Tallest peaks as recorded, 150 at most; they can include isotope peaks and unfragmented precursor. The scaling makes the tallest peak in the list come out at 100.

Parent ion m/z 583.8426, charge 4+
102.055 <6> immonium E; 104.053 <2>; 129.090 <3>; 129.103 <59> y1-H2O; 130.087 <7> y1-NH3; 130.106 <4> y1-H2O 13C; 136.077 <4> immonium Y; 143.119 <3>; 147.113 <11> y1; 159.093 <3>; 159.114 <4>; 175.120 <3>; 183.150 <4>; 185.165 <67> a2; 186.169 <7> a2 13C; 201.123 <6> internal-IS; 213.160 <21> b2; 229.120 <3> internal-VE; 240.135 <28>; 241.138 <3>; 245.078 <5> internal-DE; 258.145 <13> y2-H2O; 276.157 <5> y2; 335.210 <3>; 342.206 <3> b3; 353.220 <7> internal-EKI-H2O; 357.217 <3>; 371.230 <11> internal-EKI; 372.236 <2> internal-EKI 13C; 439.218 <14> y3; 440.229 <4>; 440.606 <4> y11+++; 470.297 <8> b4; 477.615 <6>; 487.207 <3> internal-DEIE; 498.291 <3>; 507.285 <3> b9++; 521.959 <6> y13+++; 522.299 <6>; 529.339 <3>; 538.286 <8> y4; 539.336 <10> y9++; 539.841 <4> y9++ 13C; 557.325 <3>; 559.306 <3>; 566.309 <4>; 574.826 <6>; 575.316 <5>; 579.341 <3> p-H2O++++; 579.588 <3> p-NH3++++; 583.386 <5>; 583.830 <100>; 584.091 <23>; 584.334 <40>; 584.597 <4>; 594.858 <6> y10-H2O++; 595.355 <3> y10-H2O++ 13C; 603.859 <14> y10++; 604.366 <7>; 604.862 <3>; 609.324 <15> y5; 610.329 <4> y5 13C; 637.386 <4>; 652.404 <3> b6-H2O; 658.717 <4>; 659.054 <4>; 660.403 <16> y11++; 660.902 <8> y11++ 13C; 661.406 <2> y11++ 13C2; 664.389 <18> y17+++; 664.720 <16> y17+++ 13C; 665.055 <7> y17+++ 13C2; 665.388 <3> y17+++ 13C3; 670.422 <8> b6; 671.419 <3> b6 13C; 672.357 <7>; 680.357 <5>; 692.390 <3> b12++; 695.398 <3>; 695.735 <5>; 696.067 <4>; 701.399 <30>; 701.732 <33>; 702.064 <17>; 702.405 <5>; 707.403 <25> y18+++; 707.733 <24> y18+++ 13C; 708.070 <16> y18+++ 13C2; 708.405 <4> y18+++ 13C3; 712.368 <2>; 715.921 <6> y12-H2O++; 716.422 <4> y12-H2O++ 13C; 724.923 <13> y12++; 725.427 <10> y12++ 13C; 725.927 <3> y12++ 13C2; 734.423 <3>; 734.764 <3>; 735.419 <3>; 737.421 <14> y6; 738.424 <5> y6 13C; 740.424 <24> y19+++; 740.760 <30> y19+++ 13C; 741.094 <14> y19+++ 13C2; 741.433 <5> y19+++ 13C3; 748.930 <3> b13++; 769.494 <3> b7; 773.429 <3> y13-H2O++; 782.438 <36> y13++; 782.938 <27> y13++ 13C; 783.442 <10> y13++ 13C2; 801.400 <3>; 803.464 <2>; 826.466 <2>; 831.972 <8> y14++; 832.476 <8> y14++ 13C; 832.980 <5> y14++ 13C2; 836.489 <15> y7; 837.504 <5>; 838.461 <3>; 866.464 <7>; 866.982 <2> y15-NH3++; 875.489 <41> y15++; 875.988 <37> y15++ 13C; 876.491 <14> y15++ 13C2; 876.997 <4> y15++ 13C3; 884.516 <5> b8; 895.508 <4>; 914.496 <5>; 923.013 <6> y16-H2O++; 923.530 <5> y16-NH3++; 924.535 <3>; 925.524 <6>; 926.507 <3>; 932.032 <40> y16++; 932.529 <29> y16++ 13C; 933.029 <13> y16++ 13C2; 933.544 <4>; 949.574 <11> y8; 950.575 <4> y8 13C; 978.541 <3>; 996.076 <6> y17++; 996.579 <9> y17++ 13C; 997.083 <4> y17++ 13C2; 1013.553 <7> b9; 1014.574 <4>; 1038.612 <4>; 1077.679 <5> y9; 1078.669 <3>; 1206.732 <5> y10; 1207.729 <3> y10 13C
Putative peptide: LVEKISVDEIEKIVKAVYEK - 99%
Formula: C107H182N24O33; Matched intensity: 68%; Bond coverage: 19 of 19; Source protein: Proteasome subunit alpha (psmA, Q6M0L9); Position in protein: 222-241; Observed mass: 2331.341 Da

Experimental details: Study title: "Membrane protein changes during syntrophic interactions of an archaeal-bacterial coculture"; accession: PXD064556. The study covers Nitratidesulfovibrio vulgaris str. Hildenborough and Methanococcus maripaludis S2. Conditions of this sample: treatment: monoculture; material: whole cells; medium: CCMA medium, anaerobic, 37 °C; time: stationary phase. Enzyme: trypsin. The instrument was Orbitrap Exploris 480, and the fragmentation method was HCD.